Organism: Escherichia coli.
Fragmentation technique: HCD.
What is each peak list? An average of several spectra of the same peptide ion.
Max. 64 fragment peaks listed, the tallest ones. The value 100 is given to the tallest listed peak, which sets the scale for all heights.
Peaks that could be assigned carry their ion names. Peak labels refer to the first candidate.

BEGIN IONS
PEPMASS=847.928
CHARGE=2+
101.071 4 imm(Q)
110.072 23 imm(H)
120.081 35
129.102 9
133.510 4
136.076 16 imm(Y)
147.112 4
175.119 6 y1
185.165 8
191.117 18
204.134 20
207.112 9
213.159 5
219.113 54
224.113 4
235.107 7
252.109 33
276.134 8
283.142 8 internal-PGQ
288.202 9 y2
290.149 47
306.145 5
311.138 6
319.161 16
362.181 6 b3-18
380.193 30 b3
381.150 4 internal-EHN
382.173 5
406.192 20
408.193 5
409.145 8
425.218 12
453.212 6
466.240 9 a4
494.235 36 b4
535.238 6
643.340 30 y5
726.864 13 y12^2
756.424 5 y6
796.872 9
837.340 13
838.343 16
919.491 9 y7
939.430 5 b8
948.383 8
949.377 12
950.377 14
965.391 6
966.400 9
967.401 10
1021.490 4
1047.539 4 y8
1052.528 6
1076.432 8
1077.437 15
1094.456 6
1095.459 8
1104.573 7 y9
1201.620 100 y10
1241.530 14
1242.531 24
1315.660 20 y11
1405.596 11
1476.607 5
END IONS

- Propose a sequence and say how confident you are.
  1. LEHNPGQYIPQ[Deamidated]ELR - very high

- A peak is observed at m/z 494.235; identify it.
  At m/z 494.235 the ion is b4, which denotes the first 4 residues (LEHN), charge 1+.

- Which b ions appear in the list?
  b3, b4 and b8.

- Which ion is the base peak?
  What appears at m/z 1201.620 is y10, namely the last 10 residues (PGQYIPQELR), charge 1+.